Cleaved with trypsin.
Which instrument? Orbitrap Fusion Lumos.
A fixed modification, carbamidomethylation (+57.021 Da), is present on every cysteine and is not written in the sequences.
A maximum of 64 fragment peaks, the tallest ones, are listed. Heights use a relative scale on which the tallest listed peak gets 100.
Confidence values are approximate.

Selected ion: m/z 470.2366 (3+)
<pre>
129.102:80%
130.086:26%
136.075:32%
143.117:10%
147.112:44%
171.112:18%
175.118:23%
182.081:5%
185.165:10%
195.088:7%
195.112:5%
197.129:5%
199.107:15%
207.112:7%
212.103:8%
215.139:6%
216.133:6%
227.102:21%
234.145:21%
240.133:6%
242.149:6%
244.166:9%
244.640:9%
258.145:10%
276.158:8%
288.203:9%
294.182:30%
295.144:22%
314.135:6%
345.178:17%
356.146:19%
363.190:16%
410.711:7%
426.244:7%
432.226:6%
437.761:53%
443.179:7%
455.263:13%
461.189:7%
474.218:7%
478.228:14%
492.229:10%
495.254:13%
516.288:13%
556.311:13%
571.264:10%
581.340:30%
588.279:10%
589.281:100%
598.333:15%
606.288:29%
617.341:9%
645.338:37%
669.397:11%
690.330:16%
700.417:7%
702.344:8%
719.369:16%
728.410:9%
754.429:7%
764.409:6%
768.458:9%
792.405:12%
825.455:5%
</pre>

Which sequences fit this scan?
1. KSFDQLTPEESK | near certain, 99%

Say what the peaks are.
147.112 is y1 +K | 234.145 is y2 +S | 363.190 is y3 +E | 492.229 is y4 +E | 589.281 is y5 +P | 295.144 is y5(2+) | 690.330 is y6 +T | 216.133 is b2 +KS | 478.228 is b4 +FD | 606.288 is b5 +Q | 719.369 is b6 +L | 410.711 is b7(2+) +T | 588.279 is b10(2+) +PEE | 129.102 is y1-18 | 130.086 is y1-17 | 345.178 is y3-18 | 474.218 is y4-18 | 571.264 is y5-18 | 199.107 is b2-17 | 702.344 is b6-17 | 356.146 is PEE internal | 443.179 is PEES internal

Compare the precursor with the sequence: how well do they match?
Calc. m/z 470.2367, error -0.1 ppm.

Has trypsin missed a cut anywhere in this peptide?
No cut occurred after K1, so the count is 1.

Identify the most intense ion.
m/z 589.281: y5, the last 5 residues (PEESK), charge 1+.